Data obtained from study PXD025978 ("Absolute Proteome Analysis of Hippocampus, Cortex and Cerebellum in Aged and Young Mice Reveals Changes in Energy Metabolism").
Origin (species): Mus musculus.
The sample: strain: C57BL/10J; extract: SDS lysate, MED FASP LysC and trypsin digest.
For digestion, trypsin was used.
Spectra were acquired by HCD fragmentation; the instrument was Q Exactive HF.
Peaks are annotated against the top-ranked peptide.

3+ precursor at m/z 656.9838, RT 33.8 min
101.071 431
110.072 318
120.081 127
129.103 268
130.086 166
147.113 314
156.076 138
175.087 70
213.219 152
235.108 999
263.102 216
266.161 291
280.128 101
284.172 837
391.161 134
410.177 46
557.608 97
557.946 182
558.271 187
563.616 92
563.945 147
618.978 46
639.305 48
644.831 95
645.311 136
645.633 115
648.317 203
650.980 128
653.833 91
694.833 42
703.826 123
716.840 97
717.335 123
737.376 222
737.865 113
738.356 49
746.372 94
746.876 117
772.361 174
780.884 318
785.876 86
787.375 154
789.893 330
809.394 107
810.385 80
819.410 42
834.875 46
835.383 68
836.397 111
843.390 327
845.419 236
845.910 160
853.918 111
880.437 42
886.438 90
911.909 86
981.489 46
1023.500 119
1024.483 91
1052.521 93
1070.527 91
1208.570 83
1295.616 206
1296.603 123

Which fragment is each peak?
| m/z | ion |
|---|---|
| 101.071 | Q immonium |
| 110.072 | H immonium |
| 120.081 | F immonium |
| 129.103 | y1-H2O |
| 130.086 | y1-NH3 |
| 147.113 | y1 |
| 235.108 | a2 |
| 263.102 | b2 |
| 266.161 | y2-H2O |
| 284.172 | y2 |
| 391.161 | b3 |
| 410.177 | int. SGQH |
| 644.831 | y11-H2O(2+) |
| 650.980 | precursor-H2O(3+) |
| 653.833 | y11(2+) |
| 737.376 | y13-H2O(2+) |
| 737.865 | y13-NH3(2+) |
| 746.372 | y13(2+) |
| 746.876 | y13(2+)+i |
| 780.884 | y14-H2O(2+) |
| 785.876 | b14(2+) |
| 789.893 | y14(2+) |
| 834.875 | b15-NH3(2+) |
| 835.383 | b15-NH3(2+)+i |
| 843.390 | b15(2+) |
| 845.419 | y15-NH3(2+) |
| 853.918 | y15(2+) |
| 911.909 | b16(2+) |
| 1052.521 | y9-H2O |
| 1070.527 | y9 |

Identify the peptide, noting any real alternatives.
DFQSGQHVMVRTSPN(+0.98)HK (firm)

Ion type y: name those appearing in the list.
y1, y2, y9, y11, y13, y14 and y15.

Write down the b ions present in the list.
b2, b3, b14, b15 and b16.

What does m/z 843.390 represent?
The ion b15(2+) accounts for m/z 843.390: the first 15 residues (DFQSGQHVMVRTSPN), charge 2+.

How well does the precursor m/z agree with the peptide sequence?
theoretical_mz=656.9830; error=+1.2 ppm.